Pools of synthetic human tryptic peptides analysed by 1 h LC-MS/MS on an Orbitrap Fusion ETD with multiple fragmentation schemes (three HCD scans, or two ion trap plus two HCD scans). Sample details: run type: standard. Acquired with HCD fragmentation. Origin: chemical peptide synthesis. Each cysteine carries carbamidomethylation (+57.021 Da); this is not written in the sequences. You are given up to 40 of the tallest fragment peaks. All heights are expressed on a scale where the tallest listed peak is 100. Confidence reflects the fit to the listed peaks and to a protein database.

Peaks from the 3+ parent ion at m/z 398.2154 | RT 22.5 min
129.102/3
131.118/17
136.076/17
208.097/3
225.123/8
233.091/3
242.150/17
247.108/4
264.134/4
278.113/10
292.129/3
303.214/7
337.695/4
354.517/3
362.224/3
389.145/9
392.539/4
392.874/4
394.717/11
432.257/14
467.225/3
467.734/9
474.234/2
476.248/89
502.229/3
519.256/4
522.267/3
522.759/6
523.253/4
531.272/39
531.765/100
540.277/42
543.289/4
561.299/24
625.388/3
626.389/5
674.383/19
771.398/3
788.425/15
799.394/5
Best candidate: LQYNLEERK [high]
Calculated mass: 1191.6248 Da | Mass error: -0.3 ppm | Observed mass: 1191.624 Da
Ion assignments:
129.10 → y1-18
136.08 → immonium Y
225.12 → b2-17
242.15 → b2
264.13 → internal QY-28
278.11 → internal YN
292.13 → internal QY
303.21 → y2
337.70 → y5(2+)
392.54 → prec-17(3+)
392.87 → prec-17(3+) isotope
394.72 → y6(2+)
432.26 → y3
467.73 → y7-17(2+)
476.25 → y7(2+)
502.23 → b4-17
519.26 → b4
531.27 → y8-18(2+)
531.77 → y8-17(2+)
540.28 → y8(2+)
543.29 → y4-18
561.30 → y4
674.38 → y5
771.40 → y6-17
788.43 → y6